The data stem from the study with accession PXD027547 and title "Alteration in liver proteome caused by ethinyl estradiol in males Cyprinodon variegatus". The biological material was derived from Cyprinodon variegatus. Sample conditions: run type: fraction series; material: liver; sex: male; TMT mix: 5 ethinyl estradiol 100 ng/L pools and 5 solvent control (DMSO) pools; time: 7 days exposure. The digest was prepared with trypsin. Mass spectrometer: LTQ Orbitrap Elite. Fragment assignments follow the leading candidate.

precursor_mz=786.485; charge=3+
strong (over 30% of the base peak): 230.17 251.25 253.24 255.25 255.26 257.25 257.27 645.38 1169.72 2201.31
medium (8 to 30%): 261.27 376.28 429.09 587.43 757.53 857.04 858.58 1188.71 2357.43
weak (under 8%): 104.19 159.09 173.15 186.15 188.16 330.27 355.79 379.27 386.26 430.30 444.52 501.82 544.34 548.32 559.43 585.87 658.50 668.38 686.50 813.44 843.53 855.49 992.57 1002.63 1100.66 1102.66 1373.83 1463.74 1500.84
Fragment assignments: 230.17: whole tag | 645.38: y4 | 1169.72: b7 | 1188.71: y6 | 2357.43: p | 376.28: y1 | 587.43: b1 | 757.53: b3 | 858.58: b4 | 857.04: b9^2 | 559.43: a1 | 686.50: b2 | 658.50: a2 | 501.82: y5^2 | 379.27: b3^2 | 855.49: internal PVDWK(tmt) | 548.32: y3 | 1002.63: y5 | 159.09: immonium W
Possible identities:
1) (tmt)-K(tmt)VATPVDWK(tmt)PGDK(tmt)	0.99
Modifications: a TMT 6/10/11-plex tag on the N-terminus, a TMT 6/10/11-plex tag on K1, a TMT 6/10/11-plex tag on K9 and a TMT 6/10/11-plex tag on K13
Chemical formula: C98[13C]16H185N21[15N]4O27
Calculated monoisotopic mass: 2356.4290 Da
Observed mass: 2356.433 Da